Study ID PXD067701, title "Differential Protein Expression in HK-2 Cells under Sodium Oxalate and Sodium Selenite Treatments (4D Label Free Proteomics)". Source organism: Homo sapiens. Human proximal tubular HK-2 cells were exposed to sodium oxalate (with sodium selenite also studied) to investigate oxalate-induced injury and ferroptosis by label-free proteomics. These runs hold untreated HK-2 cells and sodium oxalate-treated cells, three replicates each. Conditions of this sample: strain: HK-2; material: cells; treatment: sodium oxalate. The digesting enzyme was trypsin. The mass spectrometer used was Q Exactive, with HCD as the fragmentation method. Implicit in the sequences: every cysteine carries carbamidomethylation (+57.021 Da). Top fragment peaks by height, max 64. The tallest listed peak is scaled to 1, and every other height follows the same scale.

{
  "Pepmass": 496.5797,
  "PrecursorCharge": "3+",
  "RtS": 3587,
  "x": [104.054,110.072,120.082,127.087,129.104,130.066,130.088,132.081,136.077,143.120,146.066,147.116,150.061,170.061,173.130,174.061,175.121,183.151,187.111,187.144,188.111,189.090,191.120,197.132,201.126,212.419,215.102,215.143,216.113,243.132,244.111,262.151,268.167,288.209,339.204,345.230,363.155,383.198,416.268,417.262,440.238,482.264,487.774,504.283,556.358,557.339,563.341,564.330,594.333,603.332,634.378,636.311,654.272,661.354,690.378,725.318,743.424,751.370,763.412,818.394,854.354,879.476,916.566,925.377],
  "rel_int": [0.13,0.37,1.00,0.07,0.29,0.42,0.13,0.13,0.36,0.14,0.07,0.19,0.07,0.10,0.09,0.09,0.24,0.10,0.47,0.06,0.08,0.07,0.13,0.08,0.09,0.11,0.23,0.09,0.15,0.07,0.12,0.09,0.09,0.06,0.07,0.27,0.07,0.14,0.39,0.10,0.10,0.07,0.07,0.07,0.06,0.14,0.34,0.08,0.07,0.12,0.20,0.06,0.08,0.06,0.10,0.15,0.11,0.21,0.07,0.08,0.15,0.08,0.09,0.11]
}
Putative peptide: DTGHGWAEAFAGIR
Confidence: very strong
Also possible: nothing close
Modified residues: none; Calculated monoisotopic mass: 1486.6953 Da; Precursor error: +14.7 ppm; Explained intensity: 37%; Backbone bonds with an ion: 9 of 13; Protein: Acyl-protein thioesterase 1 (LYPLA1, O75608); Position in protein: 32-45; Organism: Homo sapiens; Measured neutral mass: 1486.717 Da; Specificity: one end was not made by the enzyme; Residues whose order the peaks leave open: D1-T2, G3-W6
Matched peaks:
- 110.07: imm H
- 120.08: imm F
- 175.12: y1+
- 189.09: a2+
- 288.21: y2+
- 345.23: y3+
- 363.16: b7++
- 416.27: y4+
- 563.34: y5+
- 634.38: y6+
- 636.31: y12++
- 654.27: b6+
- 725.32: b7+
- 763.41: y7+
- 854.35: b8+
- 925.38: b9+